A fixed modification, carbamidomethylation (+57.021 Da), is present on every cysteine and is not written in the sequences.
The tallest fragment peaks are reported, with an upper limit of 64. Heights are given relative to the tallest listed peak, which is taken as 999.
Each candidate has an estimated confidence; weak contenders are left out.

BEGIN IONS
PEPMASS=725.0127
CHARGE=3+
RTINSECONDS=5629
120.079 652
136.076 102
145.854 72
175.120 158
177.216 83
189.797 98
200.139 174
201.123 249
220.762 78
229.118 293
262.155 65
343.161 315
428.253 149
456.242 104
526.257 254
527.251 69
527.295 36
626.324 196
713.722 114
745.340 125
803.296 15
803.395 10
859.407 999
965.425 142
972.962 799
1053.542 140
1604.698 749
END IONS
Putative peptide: VENLIDSITFCSFVYTSR with a sodium ion in place of a proton (+21.982 Da) (unlocalised)
Reliability: 0.40
Precursor neutral mass: 2172.016 Da
Fragment ions: 120.08 [immonium F], 136.08 [immonium Y], 175.12 [y1], 201.12 [a2], 229.12 [b2], 262.16 [y2], 343.16 [b3], 428.25 [a4], 456.24 [b4], 526.26 [y4], 859.41 [y14++], 972.96 [y16++], 1604.70 [y13]

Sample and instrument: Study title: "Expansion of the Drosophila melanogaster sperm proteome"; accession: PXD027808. Sample from Drosophila melanogaster. Proteomic analysis of sperm isolated from seminal vesicles of Drosophila melanogaster males to expand the sperm proteome. Sperm came from 7-day-old virgin and mated males, about 300 males pooled per replicate, with two biological replicates per condition planned. Experimental condition: strain: w1118; material: sperm from seminal vesicles; time: 7 days old; medium: cornmeal medium. For digestion, trypsin was used. The instrument was Q Exactive.